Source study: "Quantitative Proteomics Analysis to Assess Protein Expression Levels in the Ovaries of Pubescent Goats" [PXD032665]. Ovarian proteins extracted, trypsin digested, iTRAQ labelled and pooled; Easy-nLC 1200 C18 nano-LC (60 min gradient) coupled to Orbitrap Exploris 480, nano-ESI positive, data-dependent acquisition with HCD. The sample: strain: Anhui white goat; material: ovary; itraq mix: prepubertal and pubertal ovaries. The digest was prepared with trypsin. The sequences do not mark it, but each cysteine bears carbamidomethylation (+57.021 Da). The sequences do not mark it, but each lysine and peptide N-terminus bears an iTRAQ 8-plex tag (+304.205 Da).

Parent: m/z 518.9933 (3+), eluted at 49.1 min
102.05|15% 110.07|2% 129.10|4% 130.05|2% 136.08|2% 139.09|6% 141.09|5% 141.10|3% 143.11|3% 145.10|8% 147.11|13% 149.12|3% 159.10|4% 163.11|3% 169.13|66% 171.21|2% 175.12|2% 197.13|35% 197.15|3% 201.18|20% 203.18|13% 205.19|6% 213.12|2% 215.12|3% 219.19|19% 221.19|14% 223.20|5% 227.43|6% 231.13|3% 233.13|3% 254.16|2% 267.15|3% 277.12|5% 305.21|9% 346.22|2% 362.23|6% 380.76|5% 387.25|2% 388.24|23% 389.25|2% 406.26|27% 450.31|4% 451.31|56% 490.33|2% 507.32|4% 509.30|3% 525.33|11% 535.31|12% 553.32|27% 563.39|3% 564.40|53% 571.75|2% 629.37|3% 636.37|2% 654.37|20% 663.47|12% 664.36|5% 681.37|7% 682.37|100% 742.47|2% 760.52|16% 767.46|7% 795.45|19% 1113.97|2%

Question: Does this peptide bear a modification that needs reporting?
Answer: None to report.

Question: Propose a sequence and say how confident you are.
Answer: TFEIPVIK
Est. probability: 0.99

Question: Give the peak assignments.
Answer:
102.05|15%[Imm-E] 110.07|2%[unknown] 129.10|4%[unknown] 130.05|2%[unknown] 136.08|2%[unknown] 139.09|6%[unknown] 141.09|5%[unknown] 141.10|3%[unknown] 143.11|3%[unknown] 145.10|8%[unknown] 147.11|13%[unknown] 149.12|3%[unknown] 159.10|4%[unknown] 163.11|3%[unknown] 169.13|66%[int PV-CO] 171.21|2%[unknown] 175.12|2%[unknown] 197.13|35%[int PV] 197.15|3%[unknown] 201.18|20%[unknown] 203.18|13%[unknown] 205.19|6%[unknown] 213.12|2%[unknown] 215.12|3%[unknown] 219.19|19%[unknown] 221.19|14%[unknown] 223.20|5%[unknown] 227.43|6%[unknown] 231.13|3%[unknown] 233.13|3%[unknown] 254.16|2%[unknown] 267.15|3%[unknown] 277.12|5%[int FE] 305.21|9%[cleaved tag] 346.22|2%[unknown] 362.23|6%[unknown] 380.76|5%[y(4) 2+] 387.25|2%[unknown] 388.24|23%[unknown] 389.25|2%[unknown] 406.26|27%[b(1)] 450.31|4%[unknown] 451.31|56%[y(1)] 490.33|2%[unknown] 507.32|4%[unknown] 509.30|3%[unknown] 525.33|11%[a(2)] 535.31|12%[b(2)-H2O] 553.32|27%[b(2)] 563.39|3%[unknown] 564.40|53%[y(2)] 571.75|2%[unknown] 629.37|3%[unknown] 636.37|2%[unknown] 654.37|20%[a(3)] 663.47|12%[y(3)] 664.36|5%[b(3)-H2O] 681.37|7%[unknown] 682.37|100%[b(3)] 742.47|2%[unknown] 760.52|16%[y(4)] 767.46|7%[a(4)] 795.45|19%[b(4)] 1113.97|2%[unknown]

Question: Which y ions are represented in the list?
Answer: y1, y2, y3 and y4.

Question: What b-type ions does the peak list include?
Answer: b1, b2, b3 and b4.